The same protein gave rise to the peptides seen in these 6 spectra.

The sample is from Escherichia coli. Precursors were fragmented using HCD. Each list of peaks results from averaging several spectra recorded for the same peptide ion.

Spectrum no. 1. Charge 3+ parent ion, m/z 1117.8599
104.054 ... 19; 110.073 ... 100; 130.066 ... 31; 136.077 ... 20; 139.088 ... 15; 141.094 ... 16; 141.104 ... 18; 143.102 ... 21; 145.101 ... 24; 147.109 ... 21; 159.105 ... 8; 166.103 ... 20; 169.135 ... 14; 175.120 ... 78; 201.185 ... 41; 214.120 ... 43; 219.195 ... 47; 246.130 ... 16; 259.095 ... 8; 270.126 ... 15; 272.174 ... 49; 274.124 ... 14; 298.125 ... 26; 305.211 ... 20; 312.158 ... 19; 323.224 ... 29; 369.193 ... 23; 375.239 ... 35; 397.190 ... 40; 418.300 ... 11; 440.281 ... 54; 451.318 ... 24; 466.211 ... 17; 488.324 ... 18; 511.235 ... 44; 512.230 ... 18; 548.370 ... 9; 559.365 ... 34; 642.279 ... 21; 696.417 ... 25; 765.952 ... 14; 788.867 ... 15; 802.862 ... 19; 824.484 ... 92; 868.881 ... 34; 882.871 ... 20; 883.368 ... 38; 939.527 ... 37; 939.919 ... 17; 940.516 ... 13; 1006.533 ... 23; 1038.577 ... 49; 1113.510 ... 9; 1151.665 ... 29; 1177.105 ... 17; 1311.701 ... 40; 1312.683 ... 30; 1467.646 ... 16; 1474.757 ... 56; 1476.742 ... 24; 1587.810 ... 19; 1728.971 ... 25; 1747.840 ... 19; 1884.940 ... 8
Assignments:
  104.054 imm(M)
  110.073 imm(H)
  136.077 imm(Y)
  175.120 y1
  214.120 int VN
  246.130 int C[Carbamidomethyl]I-CO
  274.124 int C[Carbamidomethyl]I
  305.211 tag ion
  375.239 y3
  488.324 y4
  559.365 y5
  696.417 y6
  802.862 b10++
  824.484 y7
  882.871 b11++
  883.368 b11++ 13C
  939.527 y8
  940.516 y8 13C
  1038.577 y9
  1151.665 y10
  1311.701 y11
  1467.646 b9
  1474.757 y12
  1587.810 y13
  1747.840 y14
  1884.940 y15
Proposed peptides:
1. [iTRAQ8plex]-Q[Gln->pyro-Glu]WVNMQDDYHC[Carbamidomethyl]IYC[Carbamidomethyl]IVDQHAITVR, probability 0.99

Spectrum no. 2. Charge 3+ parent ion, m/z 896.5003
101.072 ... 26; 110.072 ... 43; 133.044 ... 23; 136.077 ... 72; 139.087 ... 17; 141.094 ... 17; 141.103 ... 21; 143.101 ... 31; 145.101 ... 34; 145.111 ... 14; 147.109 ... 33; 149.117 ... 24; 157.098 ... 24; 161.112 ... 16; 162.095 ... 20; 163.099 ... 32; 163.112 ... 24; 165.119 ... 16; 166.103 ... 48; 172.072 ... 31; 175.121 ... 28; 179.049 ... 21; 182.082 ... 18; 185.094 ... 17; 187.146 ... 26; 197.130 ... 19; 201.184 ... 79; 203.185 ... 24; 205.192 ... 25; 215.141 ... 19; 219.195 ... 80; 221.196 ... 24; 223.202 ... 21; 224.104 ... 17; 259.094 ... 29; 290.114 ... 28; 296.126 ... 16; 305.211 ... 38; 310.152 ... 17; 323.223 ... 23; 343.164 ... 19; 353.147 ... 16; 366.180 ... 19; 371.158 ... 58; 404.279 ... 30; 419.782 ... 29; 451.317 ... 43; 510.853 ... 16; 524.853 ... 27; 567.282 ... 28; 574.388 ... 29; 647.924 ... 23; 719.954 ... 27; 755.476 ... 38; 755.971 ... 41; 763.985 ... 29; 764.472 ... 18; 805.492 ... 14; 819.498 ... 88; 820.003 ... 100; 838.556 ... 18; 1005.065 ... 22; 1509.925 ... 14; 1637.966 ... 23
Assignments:
  101.072 imm(Q)
  136.077 imm(Y)
  182.082 y1
  296.126 y2
  305.211 tag ion
  353.147 y3
  371.158 int PSGE
  419.782 b2++
  524.853 b4++
  567.282 y5
  574.388 b5++
  647.924 b6++
  719.954 b8++
  755.476 b9++
  755.971 b9++ 13C
  819.498 b10++
  820.003 b10++ 13C
  838.556 b2
  1509.925 b9
  1637.966 b10
Proposed peptides:
1. [iTRAQ8plex]-TK[iTRAQ8plex]PIVFSGAQPSGELTIGNY, probability 0.99

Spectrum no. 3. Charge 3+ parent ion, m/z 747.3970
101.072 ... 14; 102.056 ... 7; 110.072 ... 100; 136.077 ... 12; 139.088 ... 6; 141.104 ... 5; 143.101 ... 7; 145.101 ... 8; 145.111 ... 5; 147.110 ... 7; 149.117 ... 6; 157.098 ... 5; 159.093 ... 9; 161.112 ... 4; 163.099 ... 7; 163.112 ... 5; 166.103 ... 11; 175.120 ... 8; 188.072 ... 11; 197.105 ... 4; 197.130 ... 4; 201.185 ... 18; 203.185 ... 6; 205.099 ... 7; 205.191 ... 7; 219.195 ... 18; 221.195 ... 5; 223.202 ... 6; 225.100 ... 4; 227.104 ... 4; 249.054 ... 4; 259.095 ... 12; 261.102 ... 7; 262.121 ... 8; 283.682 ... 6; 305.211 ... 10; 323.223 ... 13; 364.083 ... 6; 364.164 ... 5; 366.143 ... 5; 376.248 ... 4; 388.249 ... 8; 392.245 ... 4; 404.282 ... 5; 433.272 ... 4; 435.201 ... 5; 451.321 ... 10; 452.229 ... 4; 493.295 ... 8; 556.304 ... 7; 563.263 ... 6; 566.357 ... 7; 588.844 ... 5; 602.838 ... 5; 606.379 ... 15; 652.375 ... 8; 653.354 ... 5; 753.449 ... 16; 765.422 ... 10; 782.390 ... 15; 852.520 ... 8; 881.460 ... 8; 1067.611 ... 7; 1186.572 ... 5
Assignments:
  101.072 imm(Q)
  102.056 imm(E)
  110.072 imm(H)
  159.093 imm(W)
  205.099 y1
  262.121 y2
  305.211 tag ion
  364.164 int PEH
  392.245 b1
  435.201 int PEHA
  452.229 int VQSH
  493.295 b2
  563.263 int PEHAQ
  602.838 b8++
  606.379 b3
  652.375 b9++
  753.449 b4
  765.422 b11++
  852.520 b5
  1067.611 b7
Proposed peptides:
1. [iTRAQ8plex]-STIFVQSHVPEHAQLGW, probability 0.99

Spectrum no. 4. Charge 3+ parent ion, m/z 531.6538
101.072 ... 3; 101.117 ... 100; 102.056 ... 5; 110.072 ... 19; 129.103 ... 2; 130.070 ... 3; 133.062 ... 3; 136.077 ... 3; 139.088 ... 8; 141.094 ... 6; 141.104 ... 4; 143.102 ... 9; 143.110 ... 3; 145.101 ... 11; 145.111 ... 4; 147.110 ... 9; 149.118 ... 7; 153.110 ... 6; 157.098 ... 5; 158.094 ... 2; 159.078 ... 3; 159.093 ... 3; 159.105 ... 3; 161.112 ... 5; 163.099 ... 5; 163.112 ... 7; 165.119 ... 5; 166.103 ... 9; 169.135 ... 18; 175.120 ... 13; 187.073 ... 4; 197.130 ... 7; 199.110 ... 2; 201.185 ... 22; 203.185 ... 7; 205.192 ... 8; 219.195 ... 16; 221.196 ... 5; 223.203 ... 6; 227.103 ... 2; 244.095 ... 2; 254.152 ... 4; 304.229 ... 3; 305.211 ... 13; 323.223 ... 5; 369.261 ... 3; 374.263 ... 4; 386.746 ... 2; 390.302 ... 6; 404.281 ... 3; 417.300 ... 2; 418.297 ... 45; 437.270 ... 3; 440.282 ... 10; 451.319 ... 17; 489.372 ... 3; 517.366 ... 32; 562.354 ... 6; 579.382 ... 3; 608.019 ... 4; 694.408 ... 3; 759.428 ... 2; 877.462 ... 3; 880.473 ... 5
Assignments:
  101.072 imm(Q)
  102.056 imm(E)
  254.152 int PVG
  305.211 tag ion
  390.302 a1
  418.297 b1
  451.319 y1
  489.372 a2
  517.366 b2
  562.354 y2-NH3
  579.382 y2
  694.408 y3
  880.473 y5
Proposed peptides:
1. [iTRAQ8plex]-LVPVGEDQK[iTRAQ8plex], probability 0.99

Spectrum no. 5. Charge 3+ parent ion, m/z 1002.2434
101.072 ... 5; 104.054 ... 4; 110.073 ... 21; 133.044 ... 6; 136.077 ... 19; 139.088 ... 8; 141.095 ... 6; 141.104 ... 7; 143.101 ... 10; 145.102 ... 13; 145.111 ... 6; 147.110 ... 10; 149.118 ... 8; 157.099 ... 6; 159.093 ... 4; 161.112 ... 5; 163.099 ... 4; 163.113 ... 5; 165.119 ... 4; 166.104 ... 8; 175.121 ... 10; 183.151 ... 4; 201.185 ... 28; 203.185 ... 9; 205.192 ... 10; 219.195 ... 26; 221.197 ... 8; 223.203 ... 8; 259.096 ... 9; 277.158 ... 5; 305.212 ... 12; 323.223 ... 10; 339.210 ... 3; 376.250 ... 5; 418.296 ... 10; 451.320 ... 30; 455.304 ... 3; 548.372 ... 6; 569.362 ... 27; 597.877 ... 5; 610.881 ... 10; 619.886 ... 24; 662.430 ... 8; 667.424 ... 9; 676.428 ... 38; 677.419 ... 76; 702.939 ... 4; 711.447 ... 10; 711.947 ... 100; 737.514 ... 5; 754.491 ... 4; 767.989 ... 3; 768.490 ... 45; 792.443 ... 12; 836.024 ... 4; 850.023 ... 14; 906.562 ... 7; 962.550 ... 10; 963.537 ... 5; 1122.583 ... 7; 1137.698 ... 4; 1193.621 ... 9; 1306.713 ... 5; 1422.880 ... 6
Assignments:
  133.044 imm(C(cam))
  136.077 imm(Y)
  277.158 int LY
  305.212 tag ion
  339.210 y3++
  451.320 y1
  455.304 b3++
  569.362 b5++
  610.881 b6-H2O++
  619.886 b6++
  667.424 b7-H2O++
  676.428 b7++
  677.419 y3
  702.939 b8-H2O++
  711.947 b8++
  737.514 b1
  768.490 b9++
  792.443 y4
  850.023 b10++
  906.562 b11++
  962.550 y6
  1122.583 y7
  1193.621 y8
  1306.713 y9
  1422.880 b8
Proposed peptides:
1. [iTRAQ8plex]-K[iTRAQ8plex]ATLDTLALYLAC[Carbamidomethyl]GIDPEK[iTRAQ8plex], probability 0.99

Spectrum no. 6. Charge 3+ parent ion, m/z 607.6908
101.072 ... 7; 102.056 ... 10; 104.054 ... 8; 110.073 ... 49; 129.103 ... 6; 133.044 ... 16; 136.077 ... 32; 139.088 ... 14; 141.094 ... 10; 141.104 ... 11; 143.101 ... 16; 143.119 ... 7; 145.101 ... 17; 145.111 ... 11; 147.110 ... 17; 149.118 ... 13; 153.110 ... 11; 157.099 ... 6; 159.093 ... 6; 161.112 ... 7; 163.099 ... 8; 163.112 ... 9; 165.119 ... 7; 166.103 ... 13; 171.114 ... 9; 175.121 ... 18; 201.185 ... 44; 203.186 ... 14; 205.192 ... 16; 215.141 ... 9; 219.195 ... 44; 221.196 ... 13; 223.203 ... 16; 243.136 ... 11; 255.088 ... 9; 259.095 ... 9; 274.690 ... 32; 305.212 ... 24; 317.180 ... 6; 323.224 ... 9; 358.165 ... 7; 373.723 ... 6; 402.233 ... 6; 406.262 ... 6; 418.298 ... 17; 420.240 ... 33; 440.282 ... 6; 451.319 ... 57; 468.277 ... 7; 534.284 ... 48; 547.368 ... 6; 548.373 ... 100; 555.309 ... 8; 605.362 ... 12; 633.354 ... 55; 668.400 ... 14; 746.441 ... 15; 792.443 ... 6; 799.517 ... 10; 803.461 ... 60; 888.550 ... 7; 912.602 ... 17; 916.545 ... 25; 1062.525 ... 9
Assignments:
  102.056 imm(E)
  274.690 y2++
  305.212 tag ion
  358.165 int LED
  420.240 b1
  451.319 y1
  534.284 b2
  548.373 y2
  605.362 a3
  633.354 b3
  746.441 b4
  792.443 y4
  803.461 b5
  888.550 a6
  916.545 b6
Proposed peptides:
1. [iTRAQ8plex]-N[Deamidated]NVIGLLEDPK[iTRAQ8plex], probability 0.95

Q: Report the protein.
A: Tryptophan--tRNA ligase (trpS, P00954).

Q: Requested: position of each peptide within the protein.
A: TKPIVFSGAQPSGELTIGNY (2-21), QWVNMQDDYHCIYCIVDQHAITVR (27-50), KATLDTLALYLACGIDPEK (58-76), STIFVQSHVPEHAQLGW (77-93), LVPVGEDQK (143-151), NNVIGLLEDPK (204-214).

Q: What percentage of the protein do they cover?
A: 100 of 334 residues covered (30%).